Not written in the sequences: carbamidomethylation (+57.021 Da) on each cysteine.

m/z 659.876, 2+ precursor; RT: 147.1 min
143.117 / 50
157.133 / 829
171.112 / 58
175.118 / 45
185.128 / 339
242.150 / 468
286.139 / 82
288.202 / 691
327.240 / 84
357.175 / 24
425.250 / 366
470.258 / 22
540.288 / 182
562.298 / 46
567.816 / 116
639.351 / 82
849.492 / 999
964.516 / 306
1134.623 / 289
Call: AIGLDPLVHDIR (0.50) or AIGIDPLVHDIR (0.50)
Observed mass: 1317.737 Da
Fragment assignments, taking the likeliest candidate:
143.12: IG-CO internal
157.13: a2
171.11: IG internal
175.12: y1
185.13: b2
242.15: b3
286.14: GLD internal
288.20: y2
425.25: y7^2+
470.26: b5
540.29: y4
562.30: PLVHD internal
567.82: y10^2+
639.35: y5
849.49: y7
964.52: y8
1134.62: y10

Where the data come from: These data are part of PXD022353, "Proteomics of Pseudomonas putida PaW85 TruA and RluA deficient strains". The material is from Pseudomonas putida KT2440. Recorded for this sample: strain: PaW85 (KT2440 isogenic); material: whole cells; genotype: rluA deletion; medium: M9 glucose + casamino acids; time: mid-log phase. The digestion used trypsin. Source instrument: LTQ Orbitrap XL.